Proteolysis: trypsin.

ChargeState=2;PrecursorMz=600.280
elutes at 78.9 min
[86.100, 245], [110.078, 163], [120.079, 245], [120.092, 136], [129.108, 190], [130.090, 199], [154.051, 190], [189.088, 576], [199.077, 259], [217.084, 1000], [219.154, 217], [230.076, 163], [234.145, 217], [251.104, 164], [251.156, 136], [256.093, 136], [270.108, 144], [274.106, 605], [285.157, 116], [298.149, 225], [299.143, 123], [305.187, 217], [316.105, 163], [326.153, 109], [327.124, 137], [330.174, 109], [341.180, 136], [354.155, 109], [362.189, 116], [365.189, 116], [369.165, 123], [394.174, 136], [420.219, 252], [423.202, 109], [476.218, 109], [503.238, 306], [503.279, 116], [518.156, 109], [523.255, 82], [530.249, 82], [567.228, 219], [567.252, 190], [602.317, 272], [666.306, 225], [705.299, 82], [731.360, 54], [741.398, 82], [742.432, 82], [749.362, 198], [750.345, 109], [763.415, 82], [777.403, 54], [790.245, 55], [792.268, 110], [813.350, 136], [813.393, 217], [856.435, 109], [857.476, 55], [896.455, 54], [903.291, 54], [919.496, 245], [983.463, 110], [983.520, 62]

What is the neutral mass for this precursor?
(m/z − 1.00728) × 2 = 1198.545 Da.

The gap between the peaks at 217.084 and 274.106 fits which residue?
They sit 57.022 apart, and that matches glycine (G) (residue mass 57.021).

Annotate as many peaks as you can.
y2 = 234.145, y3 = 305.187, y4 = 420.219, y5 = 567.252, y6 = 666.306, y7 = 813.393, b2 = 217.084, b3 = 274.106, y6-CH4SO = 602.317, y9-CH4SO = 919.496, b3-H2O = 256.093, a2 = 189.088, immonium L/I = 86.100, immonium F = 120.079

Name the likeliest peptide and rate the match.
SEGIFVM[Oxidation]DASK
ID confidence: secure, 99%